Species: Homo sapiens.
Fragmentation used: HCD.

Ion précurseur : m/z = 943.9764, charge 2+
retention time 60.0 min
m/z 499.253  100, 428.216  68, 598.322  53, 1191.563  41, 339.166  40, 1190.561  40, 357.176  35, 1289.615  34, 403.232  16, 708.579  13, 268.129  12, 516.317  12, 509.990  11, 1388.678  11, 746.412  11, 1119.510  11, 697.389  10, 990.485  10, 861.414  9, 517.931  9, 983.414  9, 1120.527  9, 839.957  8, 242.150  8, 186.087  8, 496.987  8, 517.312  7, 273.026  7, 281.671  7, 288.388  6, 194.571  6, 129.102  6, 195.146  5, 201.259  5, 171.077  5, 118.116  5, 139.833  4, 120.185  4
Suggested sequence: [Acetyl]-AATAAAVVAEEDTELRDL (very high)
PTMs: acetylation on the N-terminus
Chemical formula: C79H131N21O32
Calculated monoisotopic mass: 1885.9269 Da
Explained intensity: 79%
Bond coverage: 11 of 17
Species: Homo sapiens
Observed mass: 1885.938 Da
Stretches of unproven order: A1-A4, T13-E14, R16-L18
Ions assigned: 403.232 y3, 516.317 y4, 746.412 y6, 861.414 y7, 990.485 y8, 1119.510 y9, 1190.561 y10, 1289.615 y11, 1388.678 y12, 357.176 b4, 428.216 b5, 499.253 b6, 598.322 b7, 697.389 b8, 268.129 b3-H2O, 339.166 b4-H2O, 242.150 internal AAV, 1191.563 y10 isotope